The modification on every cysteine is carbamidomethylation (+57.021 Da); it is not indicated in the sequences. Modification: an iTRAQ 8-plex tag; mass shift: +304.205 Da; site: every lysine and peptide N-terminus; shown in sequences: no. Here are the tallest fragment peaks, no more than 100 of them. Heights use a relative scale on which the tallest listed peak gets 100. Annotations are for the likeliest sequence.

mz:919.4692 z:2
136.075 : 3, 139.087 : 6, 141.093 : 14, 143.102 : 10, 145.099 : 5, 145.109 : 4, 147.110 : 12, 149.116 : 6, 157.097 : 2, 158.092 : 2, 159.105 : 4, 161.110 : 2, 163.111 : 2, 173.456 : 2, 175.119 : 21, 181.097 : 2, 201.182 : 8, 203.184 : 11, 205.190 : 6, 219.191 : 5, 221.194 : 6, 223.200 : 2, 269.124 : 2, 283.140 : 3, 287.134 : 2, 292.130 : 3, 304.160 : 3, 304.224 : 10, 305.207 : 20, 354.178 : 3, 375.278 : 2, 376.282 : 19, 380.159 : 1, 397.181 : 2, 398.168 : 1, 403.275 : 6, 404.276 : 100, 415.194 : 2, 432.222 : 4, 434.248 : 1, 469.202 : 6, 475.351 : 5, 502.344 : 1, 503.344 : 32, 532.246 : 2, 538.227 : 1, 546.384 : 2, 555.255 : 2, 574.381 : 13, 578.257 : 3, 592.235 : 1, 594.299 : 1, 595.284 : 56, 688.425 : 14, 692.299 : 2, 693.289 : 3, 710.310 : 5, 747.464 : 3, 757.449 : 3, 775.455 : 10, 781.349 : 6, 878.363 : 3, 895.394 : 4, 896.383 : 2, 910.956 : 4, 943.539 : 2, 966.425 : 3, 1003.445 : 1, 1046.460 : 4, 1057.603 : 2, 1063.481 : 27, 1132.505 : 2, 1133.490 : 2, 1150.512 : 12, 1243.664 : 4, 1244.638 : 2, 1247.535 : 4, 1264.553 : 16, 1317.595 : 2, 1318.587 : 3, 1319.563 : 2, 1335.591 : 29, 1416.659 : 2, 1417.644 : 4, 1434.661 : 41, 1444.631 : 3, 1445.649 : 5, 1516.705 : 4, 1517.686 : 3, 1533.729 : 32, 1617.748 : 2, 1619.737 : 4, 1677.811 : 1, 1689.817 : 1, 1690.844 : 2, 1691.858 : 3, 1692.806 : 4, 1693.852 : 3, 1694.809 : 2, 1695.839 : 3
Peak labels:
y1	175.119
y2	304.160
y3	432.222
y4	595.284
y5	710.310
y6	781.349
y7	895.394
y8	966.425
y9	1063.481
y9²⁺	532.246
y10	1150.512
y11	1264.553
y12	1335.591
y13	1434.661
b1	404.276
b2	503.344
b3	574.381
b4	688.425
b5	775.455
b7	943.539
b8	1057.603
b10	1243.664
y1-NH3	158.092
y2-NH3	287.134
y3-NH3	415.194
y4-NH3	578.257
y5-H2O	692.299
y5-NH3	693.289
y7-NH3	878.363
y9-NH3	1046.460
y10-H2O	1132.505
y10-NH3	1133.490
y11-NH3	1247.535
y12-H2O	1317.595
y12-NH3	1318.587
y13-H2O	1416.659
y13-NH3	1417.644
b5-H2O	757.449
a1	376.282
a2	475.351
a3	546.384
a5	747.464
precursor-NH3²⁺	910.956
PAN internal	283.140
YQ internal	292.130
PANA internal	354.178
PANAD internal	469.202
imm(Y)	136.075
Potential peptides:
* VVANSPANADYQER [near certain, 99%]
Modifications: only the fixed ones
Elemental formula: C71[13C]7H124N23[15N]O27
Mass error: -1.9 ppm
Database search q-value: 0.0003
Residues whose order the peaks leave open: none

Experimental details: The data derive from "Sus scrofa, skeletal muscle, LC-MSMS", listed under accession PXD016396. The biological material was derived from Sus scrofa domesticus. Muscle lysed in SDS/urea buffer with PMSF, reduced with TCEP, alkylated with iodoacetamide, trypsin digested, iTRAQ 8-plex labelled, pooled and fractionated; nano-LC-MS/MS on an Orbitrap instrument. Recorded for this sample: run type: fraction series; strain: Duroc x Landrace x Large White crossbred; material: longissimus dorsi skeletal muscle; multiplexed diets: control (1.31% lysine), lysine deficiency (0.83% lysine), lysine rescue, pooled reference; fraction: 8. Protein cleavage by trypsin. MS/MS on Orbitrap Fusion, fragmentation by HCD.